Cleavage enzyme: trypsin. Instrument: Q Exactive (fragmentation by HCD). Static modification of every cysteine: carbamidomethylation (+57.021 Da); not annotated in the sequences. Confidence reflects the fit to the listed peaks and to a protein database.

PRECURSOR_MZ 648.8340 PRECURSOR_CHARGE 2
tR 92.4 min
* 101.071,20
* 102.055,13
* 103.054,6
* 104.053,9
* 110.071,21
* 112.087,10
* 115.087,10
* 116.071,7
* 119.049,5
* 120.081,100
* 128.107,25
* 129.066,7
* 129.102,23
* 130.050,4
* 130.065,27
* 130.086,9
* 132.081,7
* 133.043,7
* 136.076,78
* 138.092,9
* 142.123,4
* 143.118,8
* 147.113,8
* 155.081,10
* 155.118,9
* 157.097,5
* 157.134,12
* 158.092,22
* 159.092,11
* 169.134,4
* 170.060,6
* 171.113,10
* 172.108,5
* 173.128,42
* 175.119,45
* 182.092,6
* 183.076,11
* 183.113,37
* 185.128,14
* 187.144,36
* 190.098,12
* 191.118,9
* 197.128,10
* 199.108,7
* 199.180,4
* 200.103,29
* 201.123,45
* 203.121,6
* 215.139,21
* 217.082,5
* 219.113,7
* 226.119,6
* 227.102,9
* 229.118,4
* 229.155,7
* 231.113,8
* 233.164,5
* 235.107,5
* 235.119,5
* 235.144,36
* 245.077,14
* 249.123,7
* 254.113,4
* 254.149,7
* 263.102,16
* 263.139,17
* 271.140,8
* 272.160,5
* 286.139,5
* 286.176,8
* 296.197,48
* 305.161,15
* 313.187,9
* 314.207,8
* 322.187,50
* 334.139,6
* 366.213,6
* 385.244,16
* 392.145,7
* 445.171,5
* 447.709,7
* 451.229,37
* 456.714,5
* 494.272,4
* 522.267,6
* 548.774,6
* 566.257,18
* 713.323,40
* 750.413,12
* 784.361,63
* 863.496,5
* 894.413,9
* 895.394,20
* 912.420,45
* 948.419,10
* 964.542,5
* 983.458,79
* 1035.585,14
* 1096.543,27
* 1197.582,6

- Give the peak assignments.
  101.071 [imm. Q] | 102.055 [imm. E] | 112.087 [imm. R-NH3] | 120.081 [imm. F] | 157.134 [IA-CO internal] | 158.092 [y(1)-NH3] | 172.108 [AQ-CO internal] | 173.128 [a(2)] | 175.119 [y(1)] | 183.113 [b(2)-H2O] | 185.128 [IA internal] | 187.144 [TI-CO internal] | 191.118 [AF-CO internal] | 197.128 [TI-H2O internal] | 200.103 [AQ internal] | 201.123 [b(2)] | 215.139 [TI internal] | 217.082 [DE-CO internal] | 219.113 [AF internal] | 235.107 [FD-CO internal] | 245.077 [DE internal] | 263.102 [FD internal] | 271.140 [AQA internal] | 286.176 [TIA internal] | 296.197 [b(3)-H2O] | 305.161 [y(2)-NH3] | 313.187 [IAQ internal] | 314.207 [b(3)] | 322.187 [y(2)] | 334.139 [AFD internal] | 385.244 [b(4)] | 392.145 [FDE internal] | 447.709 [y(7)-H2O 2+] | 451.229 [y(3)] | 456.714 [y(7) 2+] | 548.774 [y(9) 2+] | 566.257 [y(4)] | 713.323 [y(5)] | 784.361 [y(6)] | 894.413 [y(7)-H2O] | 895.394 [y(7)-NH3] | 912.420 [y(7)] | 983.458 [y(8)] | 1096.543 [y(9)] | 1197.582 [y(10)]

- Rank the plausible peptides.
  VTIAQAFDEFR - 99%